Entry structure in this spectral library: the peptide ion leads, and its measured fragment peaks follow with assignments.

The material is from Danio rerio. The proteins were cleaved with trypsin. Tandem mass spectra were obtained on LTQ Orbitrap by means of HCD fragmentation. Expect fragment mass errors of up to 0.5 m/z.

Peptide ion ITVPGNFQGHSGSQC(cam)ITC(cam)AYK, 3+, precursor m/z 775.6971
1) '1006.95','100'
2) '671.65','33' y18+++
3) '197.15','22' b2-H2O
4) '998.09','13'
5) '958.41','13' y17++
6) '1056.26','12' y19++
7) '665.68','11' y18-H2O+++ or y18-NH3+++
8) '296.22','10' b3-H2O
9) '215.14','9' b2
10) '1007.99','9'
11) '187.11','8' a2
12) '755.14','6'
13) '998.96','5'
14) '758.36','5'
15) '1274.55','5' y11
16) '642.19','4' y5
17) '929.85','4'
18) '797.47','4'
19) '1107.26','4'
20) '531.78','4'
21) '310.23','4' y2
22) '541.19','4' y4
23) '584.04','3'
24) '1275.60','3' y11 isotope
25) '629.93','3'
26) '173.13','3'
27) '369.67','3'
28) '1057.30','3'
29) '1033.44','3' b10-H2O
30) '915.40','3' y7
31) '852.38','3'
32) '228.25','3'
33) '297.35','3'
34) '807.55','3'
35) '381.36','3' y3
36) '957.69','3'
37) '544.27','3'
38) '433.00','3'
39) '1134.77','3'
40) '604.42','3'
41) '563.39','2'
42) '251.22','2'
43) '696.04','2'
44) '839.06','2'
45) '216.24','2'
46) '873.08','2'
47) '558.35','2'
48) '1187.55','2' y10
49) '803.36','2'
50) '147.13','2' y1
51) '389.39','2'
52) '171.18','2'
53) '1003.28','2'
54) '882.11','2'
55) '1188.55','2' y10 isotope
56) '355.40','2'
57) '1371.57','2'
58) '1240.64','2'
59) '1469.61','2'
60) '1276.47','2'
61) '488.38','2'
62) '375.80','2'
63) '478.19','2'
64) '199.20','2'
65) '468.16','2'
66) '1125.14','2'
67) '1131.46','2'
68) '1237.48','2'
69) '1257.54','2'
70) '461.09','1'
71) '1323.51','1'
72) '497.42','1'
73) '1370.63','1'
74) '1304.60','1'
75) '1597.78','1'
76) '1412.84','1'
Match confidence: 99%

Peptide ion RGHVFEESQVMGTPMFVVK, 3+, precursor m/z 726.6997
1) '428.27','100' b7++
2) '363.53','80' b6++
3) '450.22','74' b4
4) '368.23','65'
5) '481.02','61'
6) '211.04','54'
7) '471.27','48'
8) '1070.60','46' b9
9) '924.76','45'
10) '597.31','44' b5
11) '475.37','42'
12) '355.06','41'
13) '615.26','40'
14) '462.93','40'
15) '135.91','39'
16) '300.04','38'
17) '720.41','35' y6
18) '376.02','35'
19) '358.60','33'
20) '942.31','33' b8
21) '153.03','32'
22) '1042.70','32'
23) '606.74','32'
24) '721.18','32'
25) '878.47','31' y8
26) '239.16','30'
27) '201.01','29'
28) '535.67','28' b9++
29) '562.40','25'
30) '735.23','25'
31) '925.82','25'
32) '879.39','25'
33) '228.91','24'
34) '1169.61','24' b10
35) '534.19','24'
36) '285.09','24'
37) '522.30','23'
38) '225.65','23' b4++
39) '855.48','21' b7
40) '129.11','19' a1 or y1-H2O
41) '1010.59','18'
42) '1142.38','18'
43) '526.95','18' b9-H2O++
44) '757.61','18'
45) '647.23','18'
46) '1071.52','17' b9 isotope
47) '156.05','17'
48) '156.90','16'
49) '1108.64','16' y10
50) '673.56','16'
51) '624.51','16'
52) '1009.64','15' y9
53) '1053.36','15'
54) '915.29','14'
55) '895.38','14'
56) '863.72','14'
57) '943.37','14' b8 isotope
58) '874.61','14'
59) '945.39','14'
60) '1375.81','13'
61) '147.07','13' y1
62) '602.66','13'
63) '1638.06','12'
64) '1338.76','12'
65) '1499.75','10'
66) '1385.72','10'
67) '1111.44','10'
68) '1461.88','10'
69) '1126.78','9'
70) '1484.10','9'
71) '1162.76','9'
72) '1208.81','8'
73) '1304.16','7'
74) '1691.83','7'
75) '1214.46','6'
76) '1249.52','5'
77) '1346.50','5'
78) '1225.69','5'
79) '1247.34','4'
80) '1231.89','4'
Match confidence: 99%